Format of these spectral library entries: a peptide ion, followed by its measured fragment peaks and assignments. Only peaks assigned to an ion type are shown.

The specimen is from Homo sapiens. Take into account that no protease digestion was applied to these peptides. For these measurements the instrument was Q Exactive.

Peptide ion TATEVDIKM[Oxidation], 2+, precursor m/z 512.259
145.097|999 <a2>,
166.053|280 <y1>,
173.092|659 <b2>,
203.102|291 <int TE-CO>,
213.088|187 <int TE-H2O>,
230.149|91 <y2-CH4SO>,
231.098|516 <int TE>,
242.187|193 <int IK>,
253.118|446 <y4-NH3++>,
256.130|163 <b3-H2O>,
274.142|151 <b3>,
294.148|751 <y2>,
330.165|91 <int TEV>,
385.173|133 <b4-H2O>,
407.231|441 <y3>,
445.194|210 <int TEVD>,
452.727|120 <y8-H2O++>,
456.279|79 <int VDIK>,
503.248|130 <prec-H2O++>,
522.259|508 <y4>,
557.328|154 <y5-CH4SO>,
599.260|129 <b6-H2O>,
621.331|885 <y5>,
750.375|458 <y6>,
787.418|303 <y7-CH4SO>,
851.414|865 <y7>,
922.453|114 <y8>
ID confidence: 99%

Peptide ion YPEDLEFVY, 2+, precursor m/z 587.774
136.076|609 <Imm-Y>,
182.081|999 <y1>,
281.150|102 <y2>,
390.163|92 <b3>,
505.196|109 <b4>,
590.283|85 <a5>,
618.276|119 <b5>,
719.328|79 <a6>,
747.319|512 <b6>,
866.392|311 <a7>,
894.387|325 <b7>
ID confidence: 99%

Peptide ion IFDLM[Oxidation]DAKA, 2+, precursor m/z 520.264
200.139|52 <y2-H2O>,
201.124|34 <y2-NH3>,
218.150|105 <y2>,
229.118|26 <int DL>,
233.165|658 <a2>,
261.128|23 <int LM[Oxidation]>,
261.160|130 <b2>,
263.070|83 <int M[Oxidation]D>,
263.103|38 <int FD>,
289.187|141 <y3>,
315.167|20 <int DAK>,
334.106|77 <int M[Oxidation]DA>,
376.152|58 <int DLM[Oxidation]>,
404.214|110 <y4>,
447.189|38 <int LM[Oxidation]DA>,
487.250|50 <y5-CH4SO>,
491.180|126 <int DLM[Oxidation]D>,
534.224|42 <y5-NH3>,
551.250|160 <y5>,
600.337|83 <y6-CH4SO>,
664.335|313 <y6>,
715.362|524 <y7-CH4SO>,
761.349|38 <y7-H2O>,
762.336|21 <y7-NH3>,
779.360|999 <y7>,
862.429|477 <y8-CH4SO>,
908.421|35 <y8-H2O>,
926.428|837 <y8>
ID confidence: 99%

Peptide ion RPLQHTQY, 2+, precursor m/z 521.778
182.082|62 <y1>,
292.129|199 <y2-H2O>,
293.113|246 <y2-NH3>,
310.141|79 <y2>,
316.686|226 <b5++>,
338.662|77 <y5++>,
411.186|54 <y3>,
495.306|391 <b4>,
548.246|70 <y4>,
604.366|383 <a5>,
632.364|587 <b5>,
705.412|312 <a6>,
715.396|999 <b6-H2O>,
733.408|896 <b6>,
833.474|167 <a7>,
843.458|443 <b7-H2O>,
861.469|514 <b7>,
1042.539|604 <prec>
ID confidence: 99%

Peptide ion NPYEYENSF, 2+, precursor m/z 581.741
136.076|846 <Imm-Y>,
166.086|999 <y1>,
212.103|214 <b2>,
253.118|118 <y2>,
357.152|56 <b3-H2O>,
358.139|59 <b3-NH3>,
375.166|69 <b3>,
504.209|176 <b4>,
650.247|56 <b5-NH3>,
667.269|111 <b5>,
796.313|57 <b6>
ID confidence: 99%